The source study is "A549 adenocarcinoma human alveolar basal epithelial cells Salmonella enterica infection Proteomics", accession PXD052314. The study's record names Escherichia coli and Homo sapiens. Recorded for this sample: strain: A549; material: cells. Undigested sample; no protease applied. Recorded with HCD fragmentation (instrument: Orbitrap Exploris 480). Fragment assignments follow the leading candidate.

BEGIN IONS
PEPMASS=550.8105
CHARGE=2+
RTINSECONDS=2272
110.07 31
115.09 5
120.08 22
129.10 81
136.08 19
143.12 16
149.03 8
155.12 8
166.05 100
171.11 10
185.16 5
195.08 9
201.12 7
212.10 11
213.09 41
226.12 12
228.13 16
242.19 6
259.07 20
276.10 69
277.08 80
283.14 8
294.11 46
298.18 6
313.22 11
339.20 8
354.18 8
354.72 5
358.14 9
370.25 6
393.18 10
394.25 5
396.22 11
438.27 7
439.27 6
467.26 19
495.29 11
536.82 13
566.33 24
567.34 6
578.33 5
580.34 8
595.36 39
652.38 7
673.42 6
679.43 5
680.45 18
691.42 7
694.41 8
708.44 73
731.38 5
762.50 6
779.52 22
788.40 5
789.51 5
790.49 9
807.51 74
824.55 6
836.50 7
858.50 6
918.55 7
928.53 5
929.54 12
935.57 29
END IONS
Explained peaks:
166.05 → y1 +M[Oxidation]
294.11 → y2 +Q
393.18 → y3 +V
731.38 → y6 +PQL
788.40 → y7 +G
242.19 → b2 +KL
313.22 → b3 +A
370.25 → b4 +G
595.36 → b6 +PQ
298.18 → b6(2+)
708.44 → b7 +L
354.72 → b7(2+)
807.51 → b8 +V
935.57 → b9 +Q
276.10 → y2-18
277.08 → y2-17
578.33 → b6-17
691.42 → b7-17
790.49 → b8-17
918.55 → b9-17
680.45 → a7
779.52 → a8
226.12 → internal PQ
228.13 → internal VQ
283.14 → internal GPQ
339.20 → internal PQL
354.18 → internal AGPQ
396.22 → internal GPQL
438.27 → internal PQLV
566.33 → internal PQLVQ
Best match: KLAGPQLVQM[Oxidation]
ID confidence: 99%
Competing matches: none
PTMs: oxidation on M10; Calculated mass: 1099.6060 Da; Share of listed intensity explained: 62%; Cleavages seen: 7 of 9; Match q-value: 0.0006; Neutral mass: 1099.606 Da; Residues whose order the peaks leave open: K1-L2, P5-Q6